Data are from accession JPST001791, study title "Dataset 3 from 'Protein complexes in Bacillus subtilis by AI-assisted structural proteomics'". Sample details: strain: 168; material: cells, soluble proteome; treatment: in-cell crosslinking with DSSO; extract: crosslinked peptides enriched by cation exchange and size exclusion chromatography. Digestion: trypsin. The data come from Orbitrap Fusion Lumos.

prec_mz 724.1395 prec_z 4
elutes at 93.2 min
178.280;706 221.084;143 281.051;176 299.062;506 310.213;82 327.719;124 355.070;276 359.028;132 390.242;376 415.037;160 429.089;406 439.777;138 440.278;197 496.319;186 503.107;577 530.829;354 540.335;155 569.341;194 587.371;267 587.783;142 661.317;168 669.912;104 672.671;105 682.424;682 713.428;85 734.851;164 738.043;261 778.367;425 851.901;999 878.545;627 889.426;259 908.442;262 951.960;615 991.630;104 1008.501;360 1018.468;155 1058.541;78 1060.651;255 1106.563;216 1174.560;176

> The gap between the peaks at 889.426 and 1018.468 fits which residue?
The gap comes to 129.042. The residue that fits is glutamate (E), residue mass 129.043.

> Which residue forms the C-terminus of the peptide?
Residue: lysine (K).

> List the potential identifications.
LRGEILPVISLFSFFGVEPEGSKDEK - firm

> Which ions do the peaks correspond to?
889.43 = y8, 1018.47 = y9, 1174.56 = y11, 587.78 = y11^2+, 661.32 = y12^2+, 734.85 = y13^2+, 778.37 = y14^2+, 851.90 = y15^2+, 908.44 = y16^2+, 951.96 = y17^2+, 1008.50 = y18^2+, 672.67 = y18^3+, 1106.56 = y20^2+, 738.04 = y20^3+, 569.34 = b5, 682.42 = b6, 390.24 = b7^2+, 878.55 = b8, 439.78 = b8^2+, 991.63 = b9, 496.32 = b9^2+, 669.91 = b12^2+, 713.43 = b13^2+, 1060.65 = b10-H2O, 530.83 = b10-H2O^2+, 587.37 = b11-H2O^2+, 310.21 = int. LPV

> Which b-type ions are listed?
b5, b6, b7, b8, b9, b12 and b13.

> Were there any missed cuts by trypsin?
2 (after R2 and K23).